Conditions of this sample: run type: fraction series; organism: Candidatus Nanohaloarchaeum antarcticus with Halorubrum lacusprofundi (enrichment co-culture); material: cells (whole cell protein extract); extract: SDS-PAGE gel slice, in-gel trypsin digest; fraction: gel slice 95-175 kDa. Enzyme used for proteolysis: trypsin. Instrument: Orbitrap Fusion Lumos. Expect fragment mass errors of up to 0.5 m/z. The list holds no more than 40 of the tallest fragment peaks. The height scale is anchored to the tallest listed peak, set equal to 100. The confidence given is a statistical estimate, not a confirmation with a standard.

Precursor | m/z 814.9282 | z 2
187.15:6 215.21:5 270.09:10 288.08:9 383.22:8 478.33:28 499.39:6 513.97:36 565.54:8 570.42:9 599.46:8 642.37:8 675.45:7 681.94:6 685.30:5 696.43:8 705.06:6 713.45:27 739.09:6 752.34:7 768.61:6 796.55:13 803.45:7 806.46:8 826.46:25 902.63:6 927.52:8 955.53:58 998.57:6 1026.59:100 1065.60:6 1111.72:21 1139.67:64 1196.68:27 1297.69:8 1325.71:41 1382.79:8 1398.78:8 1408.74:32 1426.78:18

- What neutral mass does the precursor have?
  Taking the proton mass 1.00728 off the m/z and then multiplying by 2 gives 1627.842 Da.

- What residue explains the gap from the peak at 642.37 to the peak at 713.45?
  They sit 71.08 apart, and that matches alanine (A) (residue mass 71.04).

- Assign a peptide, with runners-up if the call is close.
  DAVREAALEALGETLA
Conf.: 99%
Alternative assignments: none found

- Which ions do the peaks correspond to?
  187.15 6 b2
215.21 5 none
270.09 10 none
288.08 9 none
383.22 8 none
478.33 28 b9(2+)
499.39 6 none
513.97 36 b10(2+)
565.54 8 none
570.42 9 b11(2+)
599.46 8 none
642.37 8 b6
675.45 7 none
681.94 6 none
685.30 5 a7
696.43 8 b7-NH3
705.06 6 none
713.45 27 b7
739.09 6 none
752.34 7 none
768.61 6 none
796.55 13 none
803.45 7 y8
806.46 8 none
826.46 25 b8
902.63 6 none
927.52 8 a9
955.53 58 b9
998.57 6 a10
1026.59 100 b10
1065.60 6 none
1111.72 21 a11
1139.67 64 b11
1196.68 27 b12
1297.69 8 a13
1325.71 41 b13
1382.79 8 none
1398.78 8 a14
1408.74 32 b14-H2O
1426.78 18 b14

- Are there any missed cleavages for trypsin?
  1, namely after R4.